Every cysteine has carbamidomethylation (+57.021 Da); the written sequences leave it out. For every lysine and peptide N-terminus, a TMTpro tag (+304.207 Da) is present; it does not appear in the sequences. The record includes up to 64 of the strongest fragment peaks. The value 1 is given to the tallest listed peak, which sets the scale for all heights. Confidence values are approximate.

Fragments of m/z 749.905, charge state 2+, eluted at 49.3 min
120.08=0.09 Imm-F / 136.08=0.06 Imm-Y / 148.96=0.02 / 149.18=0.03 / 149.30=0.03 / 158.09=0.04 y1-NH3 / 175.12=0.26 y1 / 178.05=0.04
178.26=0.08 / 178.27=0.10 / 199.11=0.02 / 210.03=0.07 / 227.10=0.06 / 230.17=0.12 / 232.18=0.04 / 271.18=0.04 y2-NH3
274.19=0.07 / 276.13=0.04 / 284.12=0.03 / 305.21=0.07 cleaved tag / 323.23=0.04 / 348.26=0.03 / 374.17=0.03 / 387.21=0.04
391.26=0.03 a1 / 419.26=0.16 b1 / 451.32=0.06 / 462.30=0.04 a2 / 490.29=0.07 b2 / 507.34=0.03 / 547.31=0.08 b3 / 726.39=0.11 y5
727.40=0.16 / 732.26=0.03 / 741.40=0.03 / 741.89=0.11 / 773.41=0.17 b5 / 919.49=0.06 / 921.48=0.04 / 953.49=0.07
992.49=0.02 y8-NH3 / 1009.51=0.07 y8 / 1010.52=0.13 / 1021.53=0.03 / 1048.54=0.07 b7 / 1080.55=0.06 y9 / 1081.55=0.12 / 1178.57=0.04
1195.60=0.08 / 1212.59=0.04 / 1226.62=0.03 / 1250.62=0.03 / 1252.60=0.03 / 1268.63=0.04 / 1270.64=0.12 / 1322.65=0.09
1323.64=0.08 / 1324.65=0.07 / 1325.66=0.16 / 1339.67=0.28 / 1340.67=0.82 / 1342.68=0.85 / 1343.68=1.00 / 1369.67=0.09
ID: NAGPEFQYIR (confidence 0.99)
Bond coverage: 6 of 9; From protein: Collagen alpha-3(VI) chain (Col6a3, E9PWQ3); Residues: 1240-1249; Organism: Mus musculus; Measured neutral mass: 1497.795 Da

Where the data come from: Organism: Mus musculus. Recorded for this sample: material: heart. The enzyme used for digestion was trypsin. MS/MS on Orbitrap Fusion Lumos, fragmentation by HCD.